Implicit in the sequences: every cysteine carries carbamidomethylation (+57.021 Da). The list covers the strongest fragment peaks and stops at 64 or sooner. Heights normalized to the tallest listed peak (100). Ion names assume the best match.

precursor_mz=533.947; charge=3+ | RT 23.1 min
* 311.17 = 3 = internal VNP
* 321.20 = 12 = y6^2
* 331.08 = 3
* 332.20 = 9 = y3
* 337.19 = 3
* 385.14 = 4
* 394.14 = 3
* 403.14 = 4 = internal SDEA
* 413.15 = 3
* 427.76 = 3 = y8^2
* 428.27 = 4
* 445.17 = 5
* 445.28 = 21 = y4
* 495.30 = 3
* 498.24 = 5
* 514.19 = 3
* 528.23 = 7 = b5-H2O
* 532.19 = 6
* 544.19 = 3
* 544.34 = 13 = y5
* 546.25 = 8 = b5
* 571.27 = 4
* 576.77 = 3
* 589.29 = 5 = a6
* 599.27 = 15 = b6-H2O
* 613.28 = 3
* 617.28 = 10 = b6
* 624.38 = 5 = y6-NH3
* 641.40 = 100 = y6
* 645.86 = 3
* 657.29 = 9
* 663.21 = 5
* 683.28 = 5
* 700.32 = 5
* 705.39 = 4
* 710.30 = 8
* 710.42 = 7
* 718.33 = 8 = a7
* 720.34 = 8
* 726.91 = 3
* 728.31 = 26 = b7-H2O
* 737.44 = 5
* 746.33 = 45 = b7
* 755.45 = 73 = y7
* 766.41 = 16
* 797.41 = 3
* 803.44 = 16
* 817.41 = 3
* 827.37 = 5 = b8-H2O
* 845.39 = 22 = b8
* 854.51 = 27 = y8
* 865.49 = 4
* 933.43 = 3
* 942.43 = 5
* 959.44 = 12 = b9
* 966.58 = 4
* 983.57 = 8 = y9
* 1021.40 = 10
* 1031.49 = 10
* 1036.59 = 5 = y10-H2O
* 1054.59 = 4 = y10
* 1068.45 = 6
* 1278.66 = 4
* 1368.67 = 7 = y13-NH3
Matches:
  TLSDEAEVNPVIGQK (confidence 99%)
Chemical formula: C68H114N18O26
Calculated monoisotopic mass: 1598.8152 Da
Share of listed intensity explained: 69%
Bonds covered: 8 of 14
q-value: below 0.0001
Precursor neutral mass: 1598.819 Da
Order taken from the database: T1-E5, G13-K15

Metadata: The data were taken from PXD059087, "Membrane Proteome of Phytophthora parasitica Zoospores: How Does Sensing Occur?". Sampled organism(s): Phytophthora nicotianae. The sample: material: zoospore flagella membrane fraction; time: zoospore stage; medium: V8 liquid medium, then 2% water agar for 7 days, zoospores released in water; extract: membrane-enriched (Mem-PER), SDS-PAGE gel band in-gel tryptic digest. Proteolysis: trypsin. Measurements were performed with timsTOF Pro as the instrument.